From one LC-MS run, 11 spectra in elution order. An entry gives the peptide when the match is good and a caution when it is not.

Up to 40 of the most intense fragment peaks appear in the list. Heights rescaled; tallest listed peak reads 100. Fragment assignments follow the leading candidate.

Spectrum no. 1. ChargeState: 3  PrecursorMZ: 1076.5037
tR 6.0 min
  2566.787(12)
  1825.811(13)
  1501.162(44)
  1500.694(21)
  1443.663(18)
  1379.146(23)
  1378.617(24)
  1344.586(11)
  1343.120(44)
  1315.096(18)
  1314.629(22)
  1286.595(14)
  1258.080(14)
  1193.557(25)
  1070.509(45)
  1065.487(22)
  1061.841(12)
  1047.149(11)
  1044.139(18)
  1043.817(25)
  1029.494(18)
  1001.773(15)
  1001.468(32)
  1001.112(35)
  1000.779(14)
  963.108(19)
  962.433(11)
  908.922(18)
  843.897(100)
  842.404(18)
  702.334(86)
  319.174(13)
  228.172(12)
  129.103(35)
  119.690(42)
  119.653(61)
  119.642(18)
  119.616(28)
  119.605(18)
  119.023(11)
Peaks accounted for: y3 +SGR at 319.174; y13^2 at 702.334; y16^2 +PGE at 843.897; y20^2 at 1029.494; y24^2 at 1193.557; y28^2 at 1343.120; y29^2 +A at 1378.617; y31^2 +DE at 1500.694; y31^3 at 1000.779; b2 +VK at 228.172; b9 at 842.404; p-H2O^3 at 1070.509; y31^3 iso1 at 1001.112
Top hit: VKDEAGGGQGAEAGGKEPGEPRQTAEESGESGR, probability 90%
Cleavages seen: 8 of 32
Organism: Acididesulfobacillus acetoxydans
Observed mass: 3226.489 Da
Residues whose order the peaks leave open: V1-K2, D3-E4, G6-Q9, G10-A13, G14-E17, P18-E20, P21-E30, S31-R33

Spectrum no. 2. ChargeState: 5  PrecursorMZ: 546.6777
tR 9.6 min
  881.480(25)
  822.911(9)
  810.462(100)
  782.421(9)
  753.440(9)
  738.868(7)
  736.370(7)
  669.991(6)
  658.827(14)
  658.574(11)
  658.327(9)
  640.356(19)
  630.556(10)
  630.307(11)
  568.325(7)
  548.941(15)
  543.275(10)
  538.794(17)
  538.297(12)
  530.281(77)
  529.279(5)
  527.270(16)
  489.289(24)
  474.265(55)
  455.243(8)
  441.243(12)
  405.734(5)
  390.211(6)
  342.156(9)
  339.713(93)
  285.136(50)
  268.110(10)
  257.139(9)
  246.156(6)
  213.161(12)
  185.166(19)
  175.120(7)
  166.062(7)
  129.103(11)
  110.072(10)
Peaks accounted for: y7 at 881.480; y7^2 at 441.243; y12^2 at 738.868; y14^2 +PA at 822.911; y14^3 at 548.941; y17^3 +PEH at 669.991; b2 +VL at 213.161; b9^2 at 543.275; y1-H2O at 129.103; y10-NH3^2 at 630.307; a2 at 185.166; Imm-H at 110.072
Top hit: VLKDHEPEHPAAEEEHEHVVRNK, probability 60%
Observed mass: 2728.352 Da

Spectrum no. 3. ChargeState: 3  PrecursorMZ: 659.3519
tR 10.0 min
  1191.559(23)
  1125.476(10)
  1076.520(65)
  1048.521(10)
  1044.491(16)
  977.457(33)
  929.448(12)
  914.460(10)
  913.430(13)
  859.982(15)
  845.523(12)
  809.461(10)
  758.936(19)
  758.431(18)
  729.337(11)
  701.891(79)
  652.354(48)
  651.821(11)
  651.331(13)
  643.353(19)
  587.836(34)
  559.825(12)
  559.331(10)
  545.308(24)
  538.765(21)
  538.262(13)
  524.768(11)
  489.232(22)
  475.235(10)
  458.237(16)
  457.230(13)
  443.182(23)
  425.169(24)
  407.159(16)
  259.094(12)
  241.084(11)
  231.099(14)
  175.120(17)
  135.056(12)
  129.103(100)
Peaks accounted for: y1 +R at 175.120; y7 at 845.523; y10^2 +SGQ at 559.331; y11^2 +G at 587.836; y12^2 +E at 652.354; y13^2 +V at 701.891; y14^2 +I at 758.431; b2 +EE at 259.094; y12-H2O^2 at 643.353; b2-H2O at 241.084; b4-H2O at 443.182; a2 at 231.099; y14^2 iso1 at 758.936
Top hit: EETTIVEGSGQTAEIKKR, probability 90%
Cleavages seen: 8 of 17
Organism: Acididesulfobacillus acetoxydans
Observed mass: 1975.034 Da
Residues whose order the peaks leave open: S9-Q11, T12-K17

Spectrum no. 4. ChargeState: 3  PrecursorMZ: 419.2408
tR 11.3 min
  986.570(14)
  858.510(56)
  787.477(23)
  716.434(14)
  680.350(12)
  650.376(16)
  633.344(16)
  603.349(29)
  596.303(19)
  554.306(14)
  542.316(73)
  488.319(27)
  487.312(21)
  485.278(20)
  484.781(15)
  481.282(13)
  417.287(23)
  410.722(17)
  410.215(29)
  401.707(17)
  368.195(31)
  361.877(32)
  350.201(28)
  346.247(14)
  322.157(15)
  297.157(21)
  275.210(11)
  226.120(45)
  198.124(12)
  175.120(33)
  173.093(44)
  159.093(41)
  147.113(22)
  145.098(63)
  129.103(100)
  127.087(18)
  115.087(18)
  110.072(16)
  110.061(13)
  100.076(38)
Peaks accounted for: y1 +K at 147.113; y2 +K at 275.210; y3 +A at 346.247; y4 +A at 417.287; y5 +A at 488.319; y6 +D at 603.349; y7 +L at 716.434; y8 +A at 787.477; y9 +A at 858.510; y10 +Q at 986.570; y11^2 +P at 542.316; y11^3 at 361.877; b2 +AT at 173.093; y1-H2O at 129.103; y10-H2O^2 at 484.781; y10-NH3^2 at 485.278; a2 at 145.098; int PQ-CO at 198.124; int PQ at 226.120; int PQA at 297.157; int PQAA at 368.195; int PQAAL at 481.282
Top hit: ATPQAALDAAAKK, probability 99%
Cleavages seen: 11 of 12
Organism: Acididesulfobacillus acetoxydans
Observed mass: 1254.701 Da
Residues whose order the peaks leave open: A1-T2

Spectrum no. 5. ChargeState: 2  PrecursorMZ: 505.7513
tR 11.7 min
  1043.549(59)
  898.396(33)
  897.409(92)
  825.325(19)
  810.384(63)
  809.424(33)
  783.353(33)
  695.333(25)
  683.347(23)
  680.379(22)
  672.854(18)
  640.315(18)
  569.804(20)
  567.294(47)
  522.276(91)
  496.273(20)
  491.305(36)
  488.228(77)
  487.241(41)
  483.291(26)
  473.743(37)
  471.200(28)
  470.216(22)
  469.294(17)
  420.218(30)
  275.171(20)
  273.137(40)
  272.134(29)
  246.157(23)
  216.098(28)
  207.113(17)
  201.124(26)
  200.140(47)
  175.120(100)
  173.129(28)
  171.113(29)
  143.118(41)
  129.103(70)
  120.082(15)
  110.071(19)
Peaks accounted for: y1 +R at 175.120; y4 +SAS at 420.218; y5 +F at 567.294; y7 +DQ at 810.384; y8 +S at 897.409; b2 +IS at 201.124; a2 at 173.129; Imm-F at 120.082
Top hit: ISDQFSASR, probability 99%
Cleavages seen: 5 of 8
Organism: Acididesulfobacillus acetoxydans
Observed mass: 1009.488 Da
Residues whose order the peaks leave open: D3-Q4, S6-S8

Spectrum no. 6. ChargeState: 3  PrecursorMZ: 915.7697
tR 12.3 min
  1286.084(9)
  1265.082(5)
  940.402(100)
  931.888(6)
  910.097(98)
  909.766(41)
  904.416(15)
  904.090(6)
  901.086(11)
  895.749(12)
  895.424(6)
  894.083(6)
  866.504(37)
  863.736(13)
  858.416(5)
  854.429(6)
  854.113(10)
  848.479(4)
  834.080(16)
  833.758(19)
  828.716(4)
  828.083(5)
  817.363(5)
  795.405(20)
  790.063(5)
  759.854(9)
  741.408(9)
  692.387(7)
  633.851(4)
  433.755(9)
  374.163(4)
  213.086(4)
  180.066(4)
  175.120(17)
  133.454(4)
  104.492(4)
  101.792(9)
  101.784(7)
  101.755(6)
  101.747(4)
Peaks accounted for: y1 +R at 175.120; y7 at 866.504; y7^2 at 433.755; y21^3 at 795.405; b17^2 at 940.402; b23^2 at 1286.084; y7-H2O at 848.479; b17-NH3^2 at 931.888; p-H2O^3 at 909.766; p-NH3^3 at 910.097; int DP at 213.086; int PSHLTR at 692.387
Top hit: MDDGSNYEGRGTERPVDPSHLTRR, probability 60%
Observed mass: 2744.287 Da

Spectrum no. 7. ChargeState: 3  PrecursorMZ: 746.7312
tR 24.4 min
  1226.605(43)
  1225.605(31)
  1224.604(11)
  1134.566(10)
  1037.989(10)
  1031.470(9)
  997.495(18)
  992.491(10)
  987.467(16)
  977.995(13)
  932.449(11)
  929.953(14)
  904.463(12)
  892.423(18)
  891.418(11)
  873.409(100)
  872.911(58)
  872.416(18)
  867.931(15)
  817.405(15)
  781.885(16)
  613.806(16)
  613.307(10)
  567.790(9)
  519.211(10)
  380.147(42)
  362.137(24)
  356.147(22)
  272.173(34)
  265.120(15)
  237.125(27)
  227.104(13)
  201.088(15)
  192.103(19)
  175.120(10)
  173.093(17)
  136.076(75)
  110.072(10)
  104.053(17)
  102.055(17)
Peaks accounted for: y1 +R at 175.120; y2 +P at 272.173; y18^2 at 904.463; y19^2 +F at 977.995; Imm-E at 102.055
Top hit: GLIFSGGPASVRQEGAPQVDPR, probability 60%
Observed mass: 2237.172 Da

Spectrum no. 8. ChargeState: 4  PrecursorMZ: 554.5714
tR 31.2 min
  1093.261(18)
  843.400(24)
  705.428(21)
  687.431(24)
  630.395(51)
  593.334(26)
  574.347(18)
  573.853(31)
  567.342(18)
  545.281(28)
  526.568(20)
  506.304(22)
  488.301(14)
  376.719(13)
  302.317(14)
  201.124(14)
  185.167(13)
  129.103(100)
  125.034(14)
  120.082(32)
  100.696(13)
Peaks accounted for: y4 at 506.304; y6 +AK at 705.428; y10^2 at 573.853; y11^2 +L at 630.395; b7 at 843.400; y1-H2O at 129.103
Top hit: TKWTPNDLLEALKAKPYVK, probability 90%
Cleavages seen: 5 of 18
Organism: Acididesulfobacillus acetoxydans
Observed mass: 2214.256 Da
Residues whose order the peaks leave open: T1-D7, E10-K13, A14-K15, P16-K19

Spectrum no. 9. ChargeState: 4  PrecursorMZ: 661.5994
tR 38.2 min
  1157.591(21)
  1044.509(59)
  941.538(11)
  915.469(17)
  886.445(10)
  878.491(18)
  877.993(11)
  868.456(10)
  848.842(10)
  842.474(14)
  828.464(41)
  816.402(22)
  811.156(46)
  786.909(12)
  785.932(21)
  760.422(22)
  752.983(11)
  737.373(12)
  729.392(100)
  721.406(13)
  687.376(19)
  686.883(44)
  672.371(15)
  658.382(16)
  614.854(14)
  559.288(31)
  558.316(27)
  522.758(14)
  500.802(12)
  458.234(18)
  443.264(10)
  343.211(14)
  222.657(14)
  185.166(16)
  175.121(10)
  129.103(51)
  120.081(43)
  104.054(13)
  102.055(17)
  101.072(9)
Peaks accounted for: y13^2 at 721.406; y14^2 +E at 785.932; y15^2 +L at 842.474; y16^2 +A at 877.993; y1-H2O at 129.103; Imm-Q at 101.072; Imm-E at 102.055; Imm-M at 104.054; y16^2 iso1 at 878.491
Top hit: SEKEVGMQALEDSIERVIAGPEKK, probability 60%
Observed mass: 2642.368 Da

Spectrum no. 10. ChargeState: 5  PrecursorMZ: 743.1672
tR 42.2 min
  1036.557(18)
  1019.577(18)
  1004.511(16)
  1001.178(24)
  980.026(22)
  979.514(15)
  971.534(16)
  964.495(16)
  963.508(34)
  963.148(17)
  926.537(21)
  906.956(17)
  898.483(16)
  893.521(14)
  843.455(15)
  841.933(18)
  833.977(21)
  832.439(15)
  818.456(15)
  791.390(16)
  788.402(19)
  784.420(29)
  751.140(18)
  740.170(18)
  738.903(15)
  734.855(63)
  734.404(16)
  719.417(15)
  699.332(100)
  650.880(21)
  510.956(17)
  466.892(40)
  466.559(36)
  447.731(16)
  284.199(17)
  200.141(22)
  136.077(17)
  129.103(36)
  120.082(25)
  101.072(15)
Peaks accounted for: y8^2 at 447.731; y12^2 at 699.332; y12^3 at 466.559; y13^2 +A at 734.855; y14^2 +I at 791.390; y22^3 at 843.455; y25^3 +DED at 963.148; a1 at 101.072; Imm-F at 120.082; Imm-Y at 136.077; y12^3 iso1 at 466.892
Top hit: QAMAYM(+15.99)LDEDTVKKLFETIAPQYDGRQGGYTR, probability 30%; else QAM(+15.99)AYMLDEDTVKKLFETIAPQYDGRQGGYTR, probability 30%
Observed mass: 3710.800 Da

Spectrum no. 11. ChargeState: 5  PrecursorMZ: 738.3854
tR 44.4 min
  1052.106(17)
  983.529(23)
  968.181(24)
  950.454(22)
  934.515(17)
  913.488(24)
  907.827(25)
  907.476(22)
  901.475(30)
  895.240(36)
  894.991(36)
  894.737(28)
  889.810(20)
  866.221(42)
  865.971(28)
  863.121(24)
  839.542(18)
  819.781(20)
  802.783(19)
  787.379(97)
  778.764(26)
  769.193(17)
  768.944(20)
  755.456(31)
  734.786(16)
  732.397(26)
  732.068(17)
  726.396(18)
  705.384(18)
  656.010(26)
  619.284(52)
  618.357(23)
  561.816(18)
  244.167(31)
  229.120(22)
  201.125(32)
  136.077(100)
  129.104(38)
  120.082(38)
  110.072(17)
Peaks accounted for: y2 +PK at 244.167; y8 at 839.542; y21^3 at 778.764; y24^3 +DFA at 889.810; y25^3 +A at 913.488; b5 at 619.284; b7 +PA at 787.379; b8 +Y at 950.454; y1-H2O at 129.104; p-H2O^5 at 734.786; Imm-H at 110.072; Imm-F at 120.082; Imm-Y at 136.077
Top hit: RFEADPAYADFATMMVKTHLSLTHDPTLKGVPK, probability 60%
Observed mass: 3686.891 Da

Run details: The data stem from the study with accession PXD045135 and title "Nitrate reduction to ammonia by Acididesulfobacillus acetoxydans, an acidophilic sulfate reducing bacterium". The sample was obtained from Acididesulfobacillus acetoxydans. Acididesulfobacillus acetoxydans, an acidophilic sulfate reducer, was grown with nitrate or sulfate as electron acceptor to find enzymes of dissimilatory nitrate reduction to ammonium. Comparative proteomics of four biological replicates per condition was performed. The sample: strain: DSM 29876; material: cells; medium: anoxic basal medium with glycerol and yeast extract; time: mid-exponential phase; treatment: sulfate as electron acceptor (20 mM sulfate). The enzyme used for digestion was trypsin. Fragmentation: HCD; instrument: Orbitrap Exploris 480.